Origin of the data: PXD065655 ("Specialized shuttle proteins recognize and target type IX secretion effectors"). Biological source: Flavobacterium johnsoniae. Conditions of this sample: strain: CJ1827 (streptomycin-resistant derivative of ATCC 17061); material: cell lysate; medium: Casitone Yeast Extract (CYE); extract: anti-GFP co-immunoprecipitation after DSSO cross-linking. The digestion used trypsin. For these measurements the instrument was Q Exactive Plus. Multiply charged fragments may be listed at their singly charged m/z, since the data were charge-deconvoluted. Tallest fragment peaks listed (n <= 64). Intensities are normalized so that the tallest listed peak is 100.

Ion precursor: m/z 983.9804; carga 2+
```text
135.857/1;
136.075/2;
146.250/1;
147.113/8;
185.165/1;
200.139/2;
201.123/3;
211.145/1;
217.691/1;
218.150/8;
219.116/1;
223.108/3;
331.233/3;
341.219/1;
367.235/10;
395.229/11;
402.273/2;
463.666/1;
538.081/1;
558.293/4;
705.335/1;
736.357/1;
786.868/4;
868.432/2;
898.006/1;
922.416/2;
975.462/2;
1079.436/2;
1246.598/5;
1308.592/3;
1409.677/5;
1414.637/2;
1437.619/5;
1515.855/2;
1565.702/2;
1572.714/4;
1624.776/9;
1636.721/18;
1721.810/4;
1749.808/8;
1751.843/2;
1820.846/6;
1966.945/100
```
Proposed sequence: (-17.03)-QGLIYYNSDRDEQALAK
Chance of being right: 0.99
PTMs: cyclisation to pyroglutamate on the N-terminus
Calculated mass: 1965.9432 Da
Intensity explained: 85%
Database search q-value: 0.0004
From protein: Tetratricopeptide repeat-containing protein (SAMN05444388_10615, A0A1M5PRA7)
Location: 654-670
Protein's organism: Flavobacterium johnsoniae
Precursor neutral mass: 1965.946 Da
Order not shown by the fragments: Q1-I4, N7-D11
Identified fragments:
136.08,imm Y
147.11,y1
200.14,y2-H2O
201.12,y2-NH3
218.15,y2
331.23,y3
367.24,a4
395.23,b4
402.27,y4
558.29,b5
705.34,y12++
786.87,y13++
975.46,precursor-NH3++
1246.60,y11
1308.59,b11
1409.68,y12
1437.62,b12
1572.71,y13
1636.72,b14
1721.81,a15
1749.81,b15
1820.85,b16
1966.95,precursor